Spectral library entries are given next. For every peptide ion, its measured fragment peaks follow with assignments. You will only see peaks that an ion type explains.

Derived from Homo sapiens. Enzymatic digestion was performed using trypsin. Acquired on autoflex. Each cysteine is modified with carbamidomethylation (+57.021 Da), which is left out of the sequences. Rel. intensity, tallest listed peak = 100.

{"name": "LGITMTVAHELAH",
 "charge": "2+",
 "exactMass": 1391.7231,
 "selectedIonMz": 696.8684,
 "data": [[1237.662, 9, "b12"], [1109.541, 68, "y10"], [1091.532, 8, "y10-18"], [1053.544, 13, "b10"], [1008.492, 76, "y9"], [877.444, 100, "y8"], [859.430, 10, "y8-18"], [776.399, 82, "y7"], [688.357, 11, "prec-17^2"], [687.865, 9, "prec-18^2"], [677.333, 59, "y6"], [640.322, 78, "y12^2"], [611.815, 10, "y11^2"], [606.297, 29, "y5"], [603.314, 8, "y11-18^2 M+1"], [602.818, 8, "y11-18^2"], [555.271, 47, "y10^2"], [469.237, 26, "y4"], [451.228, 38, "y4-18"], [385.244, 43, "b4"], [367.229, 27, "b4-18"], [340.197, 14, "y3"], [338.141, 18, "int(AHE)"], [272.160, 18, "int(GIT)"], [227.112, 14, "y2"]]}
Conf.: very high, 99%